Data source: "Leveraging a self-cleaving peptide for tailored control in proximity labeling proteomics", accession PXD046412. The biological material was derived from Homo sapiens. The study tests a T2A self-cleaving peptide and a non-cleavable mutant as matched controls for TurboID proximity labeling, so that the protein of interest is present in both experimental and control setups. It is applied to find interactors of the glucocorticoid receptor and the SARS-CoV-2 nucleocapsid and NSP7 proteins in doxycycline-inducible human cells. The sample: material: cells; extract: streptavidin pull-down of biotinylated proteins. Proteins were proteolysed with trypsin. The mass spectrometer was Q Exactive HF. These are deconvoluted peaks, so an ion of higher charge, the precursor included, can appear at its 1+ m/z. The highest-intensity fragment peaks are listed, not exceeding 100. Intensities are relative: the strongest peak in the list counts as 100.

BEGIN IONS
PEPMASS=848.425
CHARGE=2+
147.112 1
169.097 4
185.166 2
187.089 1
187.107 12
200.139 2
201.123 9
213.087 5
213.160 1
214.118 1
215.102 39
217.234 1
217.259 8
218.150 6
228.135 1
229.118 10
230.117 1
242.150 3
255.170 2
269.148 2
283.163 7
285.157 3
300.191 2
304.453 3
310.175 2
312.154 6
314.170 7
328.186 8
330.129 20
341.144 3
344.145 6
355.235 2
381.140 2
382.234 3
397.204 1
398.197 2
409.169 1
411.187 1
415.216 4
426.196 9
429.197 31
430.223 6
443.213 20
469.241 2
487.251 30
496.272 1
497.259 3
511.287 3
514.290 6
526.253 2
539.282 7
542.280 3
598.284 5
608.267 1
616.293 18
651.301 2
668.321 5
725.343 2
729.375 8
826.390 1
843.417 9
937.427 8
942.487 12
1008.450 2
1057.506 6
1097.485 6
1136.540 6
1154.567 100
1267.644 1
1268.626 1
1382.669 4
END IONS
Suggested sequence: VDVDIPDVNIEGPDAK (99%)
Mods: none | Chemical formula: C73H118N18O28 | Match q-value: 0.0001 | Source protein: Neuroblast differentiation-associated protein AHNAK (AHNAK, Q09666) | Location: 4816-4831 | Taxon: Homo sapiens | Order not shown by the fragments: V1-D2, P13-D14
Ion assignments:
- y1, 147.11
- y2, 218.15
- y4, 430.22
- y5, 487.25
- y6, 616.29
- y7, 729.38
- y8, 843.42
- y9, 942.49
- y10, 1057.51
- y11, 1154.57
- y12, 1267.64
- y13, 1382.67
- b2, 215.10
- b3, 314.17
- b4, 429.20
- b5, 542.28
- y2-H2O, 200.14
- y2-NH3, 201.12
- y5-H2O, 469.24
- y6-H2O, 598.28
- y8-NH3, 826.39
- y11-H2O, 1136.54
- b4-H2O, 411.19
- a2, 187.11
- internal PD, 213.09
- internal VN, 214.12
- internal NI, 228.14
- internal DI, 229.12
- internal PDV, 312.15
- internal VDI, 328.19
- internal DVD, 330.13
- internal GPDA, 341.14
- internal IEGP, 397.20
- internal PDVN, 426.20
- internal DVDI, 443.21
- internal PDVNI, 539.28
- internal PDVNIE, 668.32